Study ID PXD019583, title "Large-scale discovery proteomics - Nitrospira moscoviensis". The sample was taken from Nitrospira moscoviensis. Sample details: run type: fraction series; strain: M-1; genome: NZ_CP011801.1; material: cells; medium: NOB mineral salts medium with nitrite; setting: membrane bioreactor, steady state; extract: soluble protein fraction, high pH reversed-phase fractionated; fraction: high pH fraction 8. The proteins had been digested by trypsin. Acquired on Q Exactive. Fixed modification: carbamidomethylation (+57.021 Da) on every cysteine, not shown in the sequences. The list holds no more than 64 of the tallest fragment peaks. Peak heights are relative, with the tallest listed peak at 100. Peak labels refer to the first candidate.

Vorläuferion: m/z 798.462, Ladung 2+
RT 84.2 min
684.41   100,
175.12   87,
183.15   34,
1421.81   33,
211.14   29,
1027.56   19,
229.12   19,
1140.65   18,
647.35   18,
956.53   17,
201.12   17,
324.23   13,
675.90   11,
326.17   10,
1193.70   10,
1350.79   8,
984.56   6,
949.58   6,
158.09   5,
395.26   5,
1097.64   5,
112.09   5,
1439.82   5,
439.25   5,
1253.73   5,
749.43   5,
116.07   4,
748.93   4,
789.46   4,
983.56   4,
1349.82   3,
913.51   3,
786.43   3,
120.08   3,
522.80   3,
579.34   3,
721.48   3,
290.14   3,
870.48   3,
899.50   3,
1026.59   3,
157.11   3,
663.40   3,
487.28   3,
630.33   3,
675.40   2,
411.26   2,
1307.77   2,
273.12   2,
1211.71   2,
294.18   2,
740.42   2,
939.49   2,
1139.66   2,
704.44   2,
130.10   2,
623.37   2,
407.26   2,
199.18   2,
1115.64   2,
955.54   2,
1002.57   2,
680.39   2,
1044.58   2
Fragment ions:
175.12,y1+
290.14,y2+
647.35,y5+
487.28,y8++
522.80,y9++
579.34,y10++
684.41,y12++
748.93,y13++
229.12,b2+
326.17,b3+
439.25,b4+
623.37,b6+
680.39,b7+
949.58,b9+
1421.81,b13+
157.11,y1-H2O+
158.09,y1-NH3+
273.12,y2-NH3+
630.33,y5-NH3+
786.43,y6-NH3+
899.50,y7-NH3+
955.54,y8-H2O+
956.53,y8-NH3+
1027.56,y9-NH3+
1139.66,y10-H2O+
1140.65,y10-NH3+
1253.73,y11-NH3+
1350.79,y12-NH3+
675.40,y12-H2O++
675.90,y12-NH3++
740.42,y13-NH3++
201.12,a2+
411.26,a4+
789.46,p-H2O++
183.15,internal PI-CO
211.14,internal PI
324.23,internal PIL
395.26,internal PILA
112.09,imm(R-NH3)
120.08,imm(F)
749.43,y13++ isotope
Top hit: VEPILAGLRPLFDR [confident]
Calculated monoisotopic mass: 1594.9195 Da; Explained intensity: 87%; Bonds covered: 10 of 13; Protein: Nitrogen regulatory protein P-II (NITMOv2_3003, A0A0K2GEN6); Position in protein: 67-80; Measured neutral mass: 1594.909 Da; Residues whose order the peaks leave open: L8-R9, P10-F12